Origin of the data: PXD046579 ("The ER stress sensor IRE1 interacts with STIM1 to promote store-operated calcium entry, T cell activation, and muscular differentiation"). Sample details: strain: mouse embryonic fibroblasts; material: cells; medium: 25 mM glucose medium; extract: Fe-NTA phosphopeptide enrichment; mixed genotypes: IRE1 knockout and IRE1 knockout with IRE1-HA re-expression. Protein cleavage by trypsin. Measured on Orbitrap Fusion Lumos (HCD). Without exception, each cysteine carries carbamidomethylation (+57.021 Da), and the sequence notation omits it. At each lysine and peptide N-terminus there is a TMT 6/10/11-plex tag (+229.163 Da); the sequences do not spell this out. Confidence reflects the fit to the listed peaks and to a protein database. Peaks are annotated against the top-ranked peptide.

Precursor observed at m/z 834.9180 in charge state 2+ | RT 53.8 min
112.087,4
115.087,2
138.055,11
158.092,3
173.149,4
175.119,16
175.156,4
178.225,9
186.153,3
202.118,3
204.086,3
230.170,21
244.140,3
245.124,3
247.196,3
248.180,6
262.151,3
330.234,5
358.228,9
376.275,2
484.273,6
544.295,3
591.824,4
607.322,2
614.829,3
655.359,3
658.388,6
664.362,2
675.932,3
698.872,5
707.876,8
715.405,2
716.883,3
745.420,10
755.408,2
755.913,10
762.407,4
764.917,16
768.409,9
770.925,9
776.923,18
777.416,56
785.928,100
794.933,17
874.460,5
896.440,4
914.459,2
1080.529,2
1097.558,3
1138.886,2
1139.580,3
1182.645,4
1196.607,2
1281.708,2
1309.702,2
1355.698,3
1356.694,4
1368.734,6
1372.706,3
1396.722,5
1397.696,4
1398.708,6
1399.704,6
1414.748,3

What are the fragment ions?
112.087 imm R-NH3
158.092 y1-NH3
175.119 y1
230.170 intact tag
244.140 y2-H2O
245.124 y2-NH3
262.151 y2
330.234 a1
358.228 b1
484.273 b3-H3PO4
544.295 y10^2
607.322 y12-H3PO4^2
655.359 b11-H3PO4^2
658.388 y6
698.872 b12-H3PO4^2
745.420 y7
785.928 p-H3PO4^2
874.460 y8
1097.558 b9-H3PO4
1309.702 b11-H3PO4

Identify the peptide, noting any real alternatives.
QGS[Phospho]GRESPSLVSR
Confidence in the match: almost certain, 98%
Other candidates: nothing close

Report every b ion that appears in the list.
b1.

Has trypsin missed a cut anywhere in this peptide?
The chain stayed uncut after R5, which makes 1.

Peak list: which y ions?
y1, y2, y6, y7, y8 and y10.

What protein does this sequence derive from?
Ataxin-2-like protein (Atxn2l, Q7TQH0), residues 331 to 343.